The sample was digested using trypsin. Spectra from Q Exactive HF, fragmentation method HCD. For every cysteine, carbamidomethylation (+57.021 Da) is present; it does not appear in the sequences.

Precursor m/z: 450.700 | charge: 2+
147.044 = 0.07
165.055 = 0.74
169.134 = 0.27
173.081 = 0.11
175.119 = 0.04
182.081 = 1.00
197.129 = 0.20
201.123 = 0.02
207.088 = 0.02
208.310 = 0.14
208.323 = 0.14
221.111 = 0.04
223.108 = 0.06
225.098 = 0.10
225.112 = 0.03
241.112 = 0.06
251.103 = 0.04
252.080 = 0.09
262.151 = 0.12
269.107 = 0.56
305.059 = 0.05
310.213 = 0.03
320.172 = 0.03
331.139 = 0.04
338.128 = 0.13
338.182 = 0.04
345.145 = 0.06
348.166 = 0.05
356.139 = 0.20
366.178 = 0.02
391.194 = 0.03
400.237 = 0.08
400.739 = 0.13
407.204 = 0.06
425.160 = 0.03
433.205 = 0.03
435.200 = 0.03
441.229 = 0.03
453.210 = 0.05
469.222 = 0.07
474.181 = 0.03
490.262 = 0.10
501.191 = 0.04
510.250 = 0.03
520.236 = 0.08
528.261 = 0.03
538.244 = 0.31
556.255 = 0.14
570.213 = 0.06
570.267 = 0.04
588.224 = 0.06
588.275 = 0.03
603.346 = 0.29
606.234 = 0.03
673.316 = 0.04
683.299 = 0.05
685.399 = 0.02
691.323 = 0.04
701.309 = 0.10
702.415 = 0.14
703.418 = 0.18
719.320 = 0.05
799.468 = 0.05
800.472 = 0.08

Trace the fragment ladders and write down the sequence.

Precursor record: m/z 450.700 | charge 2+ | neutral mass 899.385 Da.

b series, read from the N-terminus, starting from a proton (1.007):
b2 269.107: +268.100 = possibly H + M
b3 356.139: +87.032 = S
b4 469.222: +113.083 = L/I
b5 556.255: +87.033 = S
b6 719.320: +163.065 = Y
The gap from the last b ion to the whole peptide (MH+, less water) is 163.06, which corresponds to Y

That gives [gap 268.100]SLSYY; these steps do not settle the rest. I and L are not distinguished.

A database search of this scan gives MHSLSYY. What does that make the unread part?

MH weighs 268.099, for the gap of 268.100.
Calculated mass 899.385 Da; observed 899.385 Da.

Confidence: 98%
Ion assignments:
* 182.08 = y1
* 241.11 = a2
* 269.11 = b2
* 320.17 = int. HSL-H2O
* 338.13 = b3-H2O
* 338.18 = int. HSL
* 345.15 = y2
* 356.14 = b3
* 441.23 = a4
* 469.22 = b4
* 528.26 = a5
* 538.24 = b5-H2O
* 556.26 = b5
* 691.32 = a6
* 701.31 = b6-H2O
* 719.32 = b6